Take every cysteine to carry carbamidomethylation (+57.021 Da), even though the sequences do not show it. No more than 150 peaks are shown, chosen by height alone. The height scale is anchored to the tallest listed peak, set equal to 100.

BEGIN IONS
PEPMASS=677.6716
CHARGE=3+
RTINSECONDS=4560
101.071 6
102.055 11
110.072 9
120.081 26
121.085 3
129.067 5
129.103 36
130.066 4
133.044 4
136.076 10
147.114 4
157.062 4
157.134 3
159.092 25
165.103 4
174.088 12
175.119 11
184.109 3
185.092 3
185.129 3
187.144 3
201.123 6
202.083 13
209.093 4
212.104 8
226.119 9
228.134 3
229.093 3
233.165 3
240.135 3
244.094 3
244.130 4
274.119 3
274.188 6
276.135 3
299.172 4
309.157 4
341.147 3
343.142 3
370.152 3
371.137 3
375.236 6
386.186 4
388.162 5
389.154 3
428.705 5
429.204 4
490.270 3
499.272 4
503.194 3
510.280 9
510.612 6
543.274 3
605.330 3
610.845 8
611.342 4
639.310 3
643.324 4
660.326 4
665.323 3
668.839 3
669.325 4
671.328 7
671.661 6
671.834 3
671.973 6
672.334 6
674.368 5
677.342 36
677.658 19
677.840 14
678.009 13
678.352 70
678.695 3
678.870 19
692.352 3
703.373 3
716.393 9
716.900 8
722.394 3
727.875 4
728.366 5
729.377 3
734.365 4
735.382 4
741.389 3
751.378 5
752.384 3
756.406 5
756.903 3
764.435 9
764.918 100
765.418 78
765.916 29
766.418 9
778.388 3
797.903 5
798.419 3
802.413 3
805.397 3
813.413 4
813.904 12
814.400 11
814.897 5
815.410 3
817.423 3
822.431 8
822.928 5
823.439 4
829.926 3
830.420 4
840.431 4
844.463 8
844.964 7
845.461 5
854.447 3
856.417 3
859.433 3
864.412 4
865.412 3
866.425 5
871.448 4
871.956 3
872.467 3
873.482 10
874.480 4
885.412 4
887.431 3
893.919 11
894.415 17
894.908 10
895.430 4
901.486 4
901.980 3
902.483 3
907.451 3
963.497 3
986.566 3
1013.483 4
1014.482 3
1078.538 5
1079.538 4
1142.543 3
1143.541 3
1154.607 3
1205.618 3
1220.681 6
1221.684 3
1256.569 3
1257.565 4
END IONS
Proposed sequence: NSWDPPNPHIGINVN[+0.9840]SIR (prob. 85%); or NSWDPPNPHIGIN[+0.9840]VNSIR (prob. 10%)
Localization is not certain.
Mods: deamidation on N15
Monoisotopic mass: 2029.9970 Da
Error: -2.0 ppm
Matched intensity: 35%
Backbone bonds with an ion: 10 of 17
Measured neutral mass: 2029.993 Da
Peak assignments (best match): 110.072 -> imm H, 159.092 -> imm W, 174.088 -> a2, 175.119 -> y1, 202.083 -> b2, 309.157 -> internal PPN, 370.152 -> b3-H2O, 371.137 -> b3-NH3, 375.236 -> y3, 388.162 -> b3, 503.194 -> b4, 610.845 -> y11^2, 611.342 -> y11^2 iso1, 703.373 -> y6, 716.393 -> y13^2, 716.900 -> y13^2 iso1, 756.406 -> y14-NH3^2, 756.903 -> y14-NH3^2 iso1, 764.918 -> y14^2, 765.418 -> y14^2 iso1, 765.916 -> y14^2 iso2, 766.418 -> y14^2 iso3, 822.431 -> y15^2, 822.928 -> y15^2 iso1, 873.482 -> y8, 874.480 -> y8 iso1, 986.566 -> y9, 1220.681 -> y11, 1221.684 -> y11 iso1

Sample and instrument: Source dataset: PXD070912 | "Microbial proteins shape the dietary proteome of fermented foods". Experimental condition: material: tempeh; extract: SDS lysate, S-Trap tryptic peptides. The proteins underwent trypsin digestion. Instrument and fragmentation method: Orbitrap Exploris 480, HCD.